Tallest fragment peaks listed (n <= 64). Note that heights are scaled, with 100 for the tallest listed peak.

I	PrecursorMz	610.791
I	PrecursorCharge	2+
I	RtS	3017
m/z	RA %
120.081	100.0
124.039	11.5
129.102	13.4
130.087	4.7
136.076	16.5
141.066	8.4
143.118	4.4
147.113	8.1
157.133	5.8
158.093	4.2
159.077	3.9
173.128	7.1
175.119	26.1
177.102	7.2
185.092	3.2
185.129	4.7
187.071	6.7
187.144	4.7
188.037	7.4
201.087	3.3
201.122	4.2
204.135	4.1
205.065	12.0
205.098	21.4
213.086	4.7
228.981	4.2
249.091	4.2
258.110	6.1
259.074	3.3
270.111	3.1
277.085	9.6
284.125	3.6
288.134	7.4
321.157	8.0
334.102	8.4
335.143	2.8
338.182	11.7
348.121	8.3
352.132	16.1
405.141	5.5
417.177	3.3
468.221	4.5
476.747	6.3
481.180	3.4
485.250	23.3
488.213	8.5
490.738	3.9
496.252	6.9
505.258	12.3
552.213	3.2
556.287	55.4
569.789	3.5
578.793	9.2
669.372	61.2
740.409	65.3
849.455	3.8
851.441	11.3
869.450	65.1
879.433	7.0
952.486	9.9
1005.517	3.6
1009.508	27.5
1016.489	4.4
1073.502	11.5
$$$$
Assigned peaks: [(120.081, "immonium F"), (136.076, "immonium Y"), (157.133, "internal AL-CO"), (158.093, "y1-NH3"), (175.119, "y1"), (177.102, "a2"), (185.129, "internal AL"), (201.087, "internal EA"), (205.065, "internal GM[Oxidation]"), (205.098, "b2"), (249.091, "internal M[Oxidation]E-CO"), (259.074, "internal M[Oxidation]E-H2O"), (277.085, "internal M[Oxidation]E"), (288.134, "b3-CH4SO"), (321.157, "y2-NH3"), (338.182, "y2"), (348.121, "internal M[Oxidation]EA"), (352.132, "b3"), (405.141, "internal GM[Oxidation]EA"), (417.177, "b4-CH4SO"), (468.221, "y3-NH3"), (481.180, "b4"), (485.250, "y3"), (488.213, "b5-CH4SO"), (552.213, "b5"), (556.287, "y4"), (578.793, "p-CH4SO^2+"), (669.372, "y5"), (740.409, "y6"), (851.441, "y7-H2O"), (869.450, "y7"), (952.486, "y8-CH4SO"), (1009.508, "y9-CH4SO"), (1016.489, "y8"), (1073.502, "y9")]
ID: FGM[Oxidation]EALAFYR (very high, 99%)
Intensity explained: 79% | Neutral mass: 1219.567 Da

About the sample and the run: The sample: organism: Metallosphaera javensis and Candidatus Micrarchaeota ARM-1; material: whole cells; treatment: co-culture with symbiont ARM-1. Proteins were proteolysed with trypsin. Instrument: Orbitrap Exploris 480 (fragmentation by HCD).